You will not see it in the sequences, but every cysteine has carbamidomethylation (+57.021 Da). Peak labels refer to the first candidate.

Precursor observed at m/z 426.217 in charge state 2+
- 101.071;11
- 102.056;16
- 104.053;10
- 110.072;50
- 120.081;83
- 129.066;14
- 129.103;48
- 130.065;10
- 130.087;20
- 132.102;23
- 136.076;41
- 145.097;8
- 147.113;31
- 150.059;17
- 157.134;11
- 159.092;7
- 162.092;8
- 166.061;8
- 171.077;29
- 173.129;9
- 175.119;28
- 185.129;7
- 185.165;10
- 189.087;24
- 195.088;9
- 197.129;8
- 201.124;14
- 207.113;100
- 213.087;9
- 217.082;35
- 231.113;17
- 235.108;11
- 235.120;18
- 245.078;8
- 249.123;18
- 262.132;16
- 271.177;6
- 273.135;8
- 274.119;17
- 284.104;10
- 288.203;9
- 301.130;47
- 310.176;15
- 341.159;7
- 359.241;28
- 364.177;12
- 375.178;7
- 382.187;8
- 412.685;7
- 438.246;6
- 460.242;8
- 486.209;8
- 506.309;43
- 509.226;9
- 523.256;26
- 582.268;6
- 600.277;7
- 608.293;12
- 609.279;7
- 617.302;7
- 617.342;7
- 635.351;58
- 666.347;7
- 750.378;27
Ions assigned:
* 175.119 = y1
* 288.203 = y2
* 359.241 = y3
* 506.309 = y4
* 635.351 = y5
* 750.378 = y6
* 217.082 = b2
* 271.177 = y2-NH3
* 617.342 = y5-H2O
* 189.087 = a2
* 102.056 = imm. E
* 120.081 = imm. F
Matches:
  TDEFAIR [high, 99%]
Modifications: none; Monoisotopic mass: 850.4185 Da; Cleavages seen: 6 of 6; From protein: Lipoxygenase homology domain-containing protein 1-like (LOC116308302, A0A6P8J4E4)

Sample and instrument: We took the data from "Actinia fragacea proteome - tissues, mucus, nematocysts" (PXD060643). Organism: Actinia fragacea. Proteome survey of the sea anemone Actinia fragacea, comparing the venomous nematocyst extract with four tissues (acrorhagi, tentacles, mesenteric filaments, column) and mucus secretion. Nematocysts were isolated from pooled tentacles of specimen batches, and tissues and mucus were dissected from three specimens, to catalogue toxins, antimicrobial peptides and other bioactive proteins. Sample details: extract: SDT buffer protein extract, trypsin digest. The proteins were cleaved with trypsin. MS instrument: Q Exactive HF | fragmentation: HCD.